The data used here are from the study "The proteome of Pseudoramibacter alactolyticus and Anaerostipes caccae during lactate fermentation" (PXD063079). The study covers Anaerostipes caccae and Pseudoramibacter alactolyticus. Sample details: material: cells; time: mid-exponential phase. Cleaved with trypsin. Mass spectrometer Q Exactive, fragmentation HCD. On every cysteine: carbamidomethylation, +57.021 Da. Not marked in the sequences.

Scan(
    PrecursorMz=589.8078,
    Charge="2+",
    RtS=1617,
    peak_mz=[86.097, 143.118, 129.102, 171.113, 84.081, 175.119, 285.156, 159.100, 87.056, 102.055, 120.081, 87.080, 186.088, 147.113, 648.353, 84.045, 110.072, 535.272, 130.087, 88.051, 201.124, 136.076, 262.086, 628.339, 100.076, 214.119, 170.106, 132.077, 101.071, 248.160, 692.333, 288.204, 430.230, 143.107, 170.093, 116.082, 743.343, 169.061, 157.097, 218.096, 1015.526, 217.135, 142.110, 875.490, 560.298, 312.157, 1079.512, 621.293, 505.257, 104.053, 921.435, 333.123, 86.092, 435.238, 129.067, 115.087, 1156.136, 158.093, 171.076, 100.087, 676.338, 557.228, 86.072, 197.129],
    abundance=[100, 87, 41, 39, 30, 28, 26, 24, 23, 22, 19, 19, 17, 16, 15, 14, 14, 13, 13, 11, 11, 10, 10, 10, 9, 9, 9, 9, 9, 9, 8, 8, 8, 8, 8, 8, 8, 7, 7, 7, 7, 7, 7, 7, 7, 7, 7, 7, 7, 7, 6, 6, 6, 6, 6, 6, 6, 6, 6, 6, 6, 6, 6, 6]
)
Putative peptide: VGM(ox)NIITGETK (confidence 0.99)
Modified residues: oxidation on M3
Matched intensity: 35%
Bonds covered: 6 of 10
Interpreted peaks: 84.045 imm E-18; 84.081 imm K-17; 86.097 imm L/I; 87.056 imm N; 102.055 imm E; 104.053 imm M; 129.102 a2; 130.087 y1-17; 147.113 y1; 157.097 b2; 248.160 y2; 535.272 y5; 648.353 y6; 875.490 y8